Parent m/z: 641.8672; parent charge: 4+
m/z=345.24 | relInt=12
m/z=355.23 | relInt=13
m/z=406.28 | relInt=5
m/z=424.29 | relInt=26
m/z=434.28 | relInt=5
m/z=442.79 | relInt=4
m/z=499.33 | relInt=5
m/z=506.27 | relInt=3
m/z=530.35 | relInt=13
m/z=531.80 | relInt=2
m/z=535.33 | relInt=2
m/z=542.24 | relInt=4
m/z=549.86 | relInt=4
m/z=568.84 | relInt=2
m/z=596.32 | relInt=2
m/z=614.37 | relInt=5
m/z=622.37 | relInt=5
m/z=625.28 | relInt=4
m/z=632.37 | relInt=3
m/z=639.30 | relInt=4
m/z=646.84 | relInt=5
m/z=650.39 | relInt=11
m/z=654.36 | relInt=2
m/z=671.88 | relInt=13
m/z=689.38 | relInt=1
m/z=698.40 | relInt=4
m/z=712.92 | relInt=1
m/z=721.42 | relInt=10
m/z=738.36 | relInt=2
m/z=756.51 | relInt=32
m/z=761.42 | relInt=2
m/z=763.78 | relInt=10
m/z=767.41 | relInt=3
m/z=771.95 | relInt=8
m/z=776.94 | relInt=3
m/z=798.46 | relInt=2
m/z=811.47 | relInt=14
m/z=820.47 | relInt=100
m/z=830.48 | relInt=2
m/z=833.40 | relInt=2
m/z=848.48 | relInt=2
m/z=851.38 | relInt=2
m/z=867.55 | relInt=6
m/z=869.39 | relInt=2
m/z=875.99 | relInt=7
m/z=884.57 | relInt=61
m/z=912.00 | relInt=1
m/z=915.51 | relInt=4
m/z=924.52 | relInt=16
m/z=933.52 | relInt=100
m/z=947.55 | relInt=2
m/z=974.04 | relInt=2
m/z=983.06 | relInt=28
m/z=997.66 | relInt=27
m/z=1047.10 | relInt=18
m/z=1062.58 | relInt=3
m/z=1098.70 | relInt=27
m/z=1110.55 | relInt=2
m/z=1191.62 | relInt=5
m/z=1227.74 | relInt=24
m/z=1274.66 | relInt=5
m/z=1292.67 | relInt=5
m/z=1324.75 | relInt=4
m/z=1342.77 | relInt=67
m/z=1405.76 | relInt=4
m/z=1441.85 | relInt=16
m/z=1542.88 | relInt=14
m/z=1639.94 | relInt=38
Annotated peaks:
* 530.35 = y4
* 756.51 = y6 +IL
* 884.57 = y7 +Q
* 442.79 = y7^2+
* 997.66 = y8 +I
* 499.33 = y8^2+
* 1098.70 = y9 +T
* 549.86 = y9^2+
* 1227.74 = y10 +E
* 614.37 = y10^2+
* 1342.77 = y11 +D
* 671.88 = y11^2+
* 1441.85 = y12 +V
* 721.42 = y12^2+
* 1542.88 = y13 +T
* 771.95 = y13^2+
* 1639.94 = y14 +P
* 820.47 = y14^2+
* 933.52 = y16^2+ +PE
* 983.06 = y17^2+ +V
* 1047.10 = y18^2+ +K
* 698.40 = y18^3+
* 763.78 = y20^3+ +PV
* 867.55 = y7-17
* 434.28 = y7-17^2+
* 1324.75 = y11-18
* 712.92 = y12-17^2+
* 811.47 = y14-18^2+
* 875.99 = y15-18^2+
* 924.52 = y16-18^2+
* 974.04 = y17-18^2+
* 355.23 = int(IQI)
* 424.29 = int(PVKV)
* 639.30 = int(PEPTVD)
* 650.39 = int(PVKVPE)
ID: FQPVKVPEPTVDETIQILK[+57.0215]GLR, 70%
Observed mass: 2563.440 Da

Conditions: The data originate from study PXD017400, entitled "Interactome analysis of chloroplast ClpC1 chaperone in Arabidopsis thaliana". The sample under study is from Arabidopsis thaliana. Conditions of this sample: material: rosette leaf, StrepTactin affinity eluate. Proteins were proteolysed with trypsin. Tandem mass spectra were obtained on Q Exactive.